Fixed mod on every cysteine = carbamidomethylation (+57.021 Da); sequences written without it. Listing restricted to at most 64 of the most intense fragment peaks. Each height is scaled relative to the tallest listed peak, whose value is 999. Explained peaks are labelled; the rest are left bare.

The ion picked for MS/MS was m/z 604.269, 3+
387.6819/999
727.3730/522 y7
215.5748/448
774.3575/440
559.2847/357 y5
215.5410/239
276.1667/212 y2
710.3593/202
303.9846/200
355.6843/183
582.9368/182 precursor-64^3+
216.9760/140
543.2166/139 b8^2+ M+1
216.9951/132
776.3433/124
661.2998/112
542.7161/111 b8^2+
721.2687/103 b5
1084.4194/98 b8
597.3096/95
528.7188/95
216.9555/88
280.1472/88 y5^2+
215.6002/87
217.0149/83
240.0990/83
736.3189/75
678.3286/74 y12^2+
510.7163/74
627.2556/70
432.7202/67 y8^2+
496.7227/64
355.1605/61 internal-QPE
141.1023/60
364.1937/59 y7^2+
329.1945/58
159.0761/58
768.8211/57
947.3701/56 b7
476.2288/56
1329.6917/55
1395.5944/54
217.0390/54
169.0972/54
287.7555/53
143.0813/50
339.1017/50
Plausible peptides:
1. [+42.0106]-M[+15.9949]EHHQPEHPAPGETR | 90%
PTMs: acetylation on the N-terminus and oxidation on M1
Theoretical neutral mass: 1809.7853 Da
Bonds covered: 6 of 14
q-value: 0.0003
From protein: Ubiquitin carboxyl-terminal hydrolase MINDY-1 (MINDY1, Q2KJ22)
Position in protein: 1-15
Taxon: Bos taurus
Order taken from the database: M1-H3, H4-Q5, P6-E7, P9-A10, P11-E13, T14-R15

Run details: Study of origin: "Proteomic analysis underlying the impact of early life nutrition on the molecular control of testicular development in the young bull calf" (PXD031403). The sample was sourced from Bos taurus. Sample conditions: material: testes parenchyma. The proteins were cleaved with trypsin. Tandem mass spectra were obtained on Q Exactive by means of HCD fragmentation.